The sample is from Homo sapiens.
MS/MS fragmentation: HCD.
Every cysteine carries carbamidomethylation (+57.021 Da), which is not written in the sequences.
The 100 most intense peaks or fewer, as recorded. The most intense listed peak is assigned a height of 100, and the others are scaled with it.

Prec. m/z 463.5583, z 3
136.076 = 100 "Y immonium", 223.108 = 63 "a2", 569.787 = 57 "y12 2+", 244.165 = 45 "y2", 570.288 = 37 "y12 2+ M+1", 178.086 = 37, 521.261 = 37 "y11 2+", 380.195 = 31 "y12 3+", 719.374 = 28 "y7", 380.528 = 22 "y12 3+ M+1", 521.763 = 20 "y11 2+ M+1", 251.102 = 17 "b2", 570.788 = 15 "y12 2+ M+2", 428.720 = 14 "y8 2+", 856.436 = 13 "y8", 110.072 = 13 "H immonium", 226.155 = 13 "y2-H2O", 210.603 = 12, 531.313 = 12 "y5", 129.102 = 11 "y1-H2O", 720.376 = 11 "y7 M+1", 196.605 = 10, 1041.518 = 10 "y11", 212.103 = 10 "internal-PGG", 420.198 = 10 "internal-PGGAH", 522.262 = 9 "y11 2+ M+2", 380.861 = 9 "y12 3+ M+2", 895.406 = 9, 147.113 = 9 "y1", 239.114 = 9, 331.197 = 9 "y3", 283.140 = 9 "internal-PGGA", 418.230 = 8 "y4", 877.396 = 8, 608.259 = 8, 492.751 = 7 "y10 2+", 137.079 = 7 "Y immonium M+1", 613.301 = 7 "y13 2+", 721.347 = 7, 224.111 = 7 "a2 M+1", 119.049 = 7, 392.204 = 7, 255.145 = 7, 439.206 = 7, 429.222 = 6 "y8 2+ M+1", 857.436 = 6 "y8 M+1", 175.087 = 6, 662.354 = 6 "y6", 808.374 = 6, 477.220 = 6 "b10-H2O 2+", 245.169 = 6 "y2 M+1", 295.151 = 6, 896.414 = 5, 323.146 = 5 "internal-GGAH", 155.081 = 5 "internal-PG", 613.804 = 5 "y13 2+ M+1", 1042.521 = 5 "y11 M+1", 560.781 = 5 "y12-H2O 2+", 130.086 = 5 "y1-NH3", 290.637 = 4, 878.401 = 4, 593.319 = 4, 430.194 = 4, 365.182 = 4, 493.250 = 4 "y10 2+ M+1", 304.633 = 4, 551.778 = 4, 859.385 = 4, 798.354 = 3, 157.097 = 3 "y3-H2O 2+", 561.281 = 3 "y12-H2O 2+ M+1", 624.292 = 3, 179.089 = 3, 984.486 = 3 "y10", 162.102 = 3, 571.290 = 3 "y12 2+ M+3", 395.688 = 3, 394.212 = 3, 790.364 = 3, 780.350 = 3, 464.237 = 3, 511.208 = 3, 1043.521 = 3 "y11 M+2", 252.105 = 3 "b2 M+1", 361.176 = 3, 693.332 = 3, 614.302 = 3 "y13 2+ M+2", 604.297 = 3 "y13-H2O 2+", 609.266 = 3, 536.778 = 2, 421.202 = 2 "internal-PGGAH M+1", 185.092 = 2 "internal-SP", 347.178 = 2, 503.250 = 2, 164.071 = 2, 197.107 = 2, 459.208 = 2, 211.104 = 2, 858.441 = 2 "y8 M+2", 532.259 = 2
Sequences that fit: {"YSPGGAHGMLSSPK": "99%"}
Mods: none | Calculated monoisotopic mass: 1387.6554 Da | Precursor mass error: -1.7 ppm | Matched intensity: 76% | Cleavages seen: 12 of 13 | Taxon: Homo sapiens